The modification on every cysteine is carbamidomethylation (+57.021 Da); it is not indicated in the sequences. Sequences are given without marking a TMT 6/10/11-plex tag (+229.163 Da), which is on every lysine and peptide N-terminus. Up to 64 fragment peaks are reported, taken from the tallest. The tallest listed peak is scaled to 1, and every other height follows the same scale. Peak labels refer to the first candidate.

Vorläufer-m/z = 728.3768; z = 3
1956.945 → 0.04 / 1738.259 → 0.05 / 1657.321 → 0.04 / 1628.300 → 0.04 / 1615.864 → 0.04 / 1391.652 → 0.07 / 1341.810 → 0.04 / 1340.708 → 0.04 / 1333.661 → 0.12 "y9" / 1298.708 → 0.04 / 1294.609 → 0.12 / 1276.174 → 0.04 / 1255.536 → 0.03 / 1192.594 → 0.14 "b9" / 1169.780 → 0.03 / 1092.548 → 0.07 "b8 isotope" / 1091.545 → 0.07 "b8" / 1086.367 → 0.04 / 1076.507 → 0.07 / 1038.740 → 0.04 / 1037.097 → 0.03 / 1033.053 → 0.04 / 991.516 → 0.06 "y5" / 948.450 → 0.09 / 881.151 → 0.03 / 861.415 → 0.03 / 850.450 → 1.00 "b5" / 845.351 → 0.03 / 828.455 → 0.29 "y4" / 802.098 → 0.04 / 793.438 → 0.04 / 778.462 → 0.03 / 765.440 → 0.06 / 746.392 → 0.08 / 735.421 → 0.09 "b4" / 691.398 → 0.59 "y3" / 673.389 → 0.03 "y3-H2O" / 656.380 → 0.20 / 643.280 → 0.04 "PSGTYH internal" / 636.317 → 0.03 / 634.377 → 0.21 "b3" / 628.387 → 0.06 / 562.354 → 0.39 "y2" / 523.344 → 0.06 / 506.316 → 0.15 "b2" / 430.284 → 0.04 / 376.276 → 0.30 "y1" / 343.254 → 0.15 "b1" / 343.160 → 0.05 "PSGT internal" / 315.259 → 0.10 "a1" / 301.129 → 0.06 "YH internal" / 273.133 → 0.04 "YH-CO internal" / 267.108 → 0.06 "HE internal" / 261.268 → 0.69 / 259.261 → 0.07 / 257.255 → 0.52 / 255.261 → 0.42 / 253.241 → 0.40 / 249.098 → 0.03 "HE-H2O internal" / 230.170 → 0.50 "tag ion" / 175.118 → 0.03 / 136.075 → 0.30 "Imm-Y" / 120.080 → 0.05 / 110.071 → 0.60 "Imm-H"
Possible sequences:
#1 LYQTDPSGTYHEWK (prob. 99%)
Modified residues: only the fixed ones | Calculated monoisotopic mass: 2182.1101 Da | Precursor error: -0.7 ppm | Share of listed intensity explained: 58% | Backbone bonds with an ion: 11 of 13 | Precursor neutral mass: 2182.109 Da

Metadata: Organism: Mytilus galloprovincialis. Enzyme: trypsin. The mass spectrometer was LTQ Orbitrap Elite.